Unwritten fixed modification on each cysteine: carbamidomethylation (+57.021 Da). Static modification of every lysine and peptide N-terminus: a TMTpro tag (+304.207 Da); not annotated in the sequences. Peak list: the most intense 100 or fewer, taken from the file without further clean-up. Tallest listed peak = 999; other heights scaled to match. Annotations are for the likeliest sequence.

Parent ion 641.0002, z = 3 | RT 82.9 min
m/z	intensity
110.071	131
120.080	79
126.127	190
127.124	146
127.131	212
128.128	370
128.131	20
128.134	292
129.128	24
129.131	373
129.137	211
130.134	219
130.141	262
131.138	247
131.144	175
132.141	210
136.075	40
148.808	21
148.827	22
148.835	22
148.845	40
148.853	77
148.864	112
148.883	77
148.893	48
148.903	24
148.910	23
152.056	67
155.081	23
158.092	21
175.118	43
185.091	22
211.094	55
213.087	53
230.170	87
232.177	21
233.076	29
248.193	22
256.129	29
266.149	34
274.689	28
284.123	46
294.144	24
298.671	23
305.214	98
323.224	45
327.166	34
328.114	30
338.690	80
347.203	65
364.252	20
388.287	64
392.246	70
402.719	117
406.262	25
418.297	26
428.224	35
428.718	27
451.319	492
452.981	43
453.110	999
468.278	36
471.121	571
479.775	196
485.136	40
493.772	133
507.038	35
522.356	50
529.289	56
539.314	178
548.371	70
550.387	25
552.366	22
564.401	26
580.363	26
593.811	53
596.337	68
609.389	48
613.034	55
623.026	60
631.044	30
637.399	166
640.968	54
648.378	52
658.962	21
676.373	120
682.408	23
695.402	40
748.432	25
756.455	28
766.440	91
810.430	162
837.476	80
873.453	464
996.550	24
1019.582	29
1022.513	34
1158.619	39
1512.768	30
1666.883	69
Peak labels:
y1 +K	451.319
y2 +W	637.399
y3 +E	766.440
y4 +A	837.476
b1 +S	392.246
b2 +F	539.314
b3 +H	676.373
b3^2	338.690
b4^2 +Q	402.719
y3-18	748.432
y6-98	1019.582
b5-98	873.453
b6-98^2	493.772
b7-98^2	529.289
b8-98^2	593.811
a1	364.252
a3	648.378
immonium H	110.071
immonium F	120.080
cleaved tag	305.214
reporter	126.127
reporter	127.124
reporter	127.131
reporter	128.128
reporter	128.131
reporter	128.134
reporter	129.128
reporter	129.131
reporter	129.137
reporter	130.134
reporter	130.141
reporter	131.138
reporter	131.144
reporter	132.141
Peptide call: SFHQS(ph)LAEWK
Estimated probability: 0.99
Not ruled out: none close
Modifications: phosphorylation on S5 | Calculated mass: 1919.9792 Da | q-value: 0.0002 | Source protein: Sodium/potassium-transporting ATPase subunit beta-3 (Atp1b3, P97370) | Observed mass: 1919.979 Da | Order not shown by the fragments: S5-L6

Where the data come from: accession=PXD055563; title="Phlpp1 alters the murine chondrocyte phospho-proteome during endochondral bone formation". This sample is of Mus musculus origin. Experimental condition: material: chondrocytes; extract: phosphopeptide enriched (Fe-NTA); fraction: 03. The protein sample was treated with trypsin for digestion. Spectra from Orbitrap Fusion Lumos.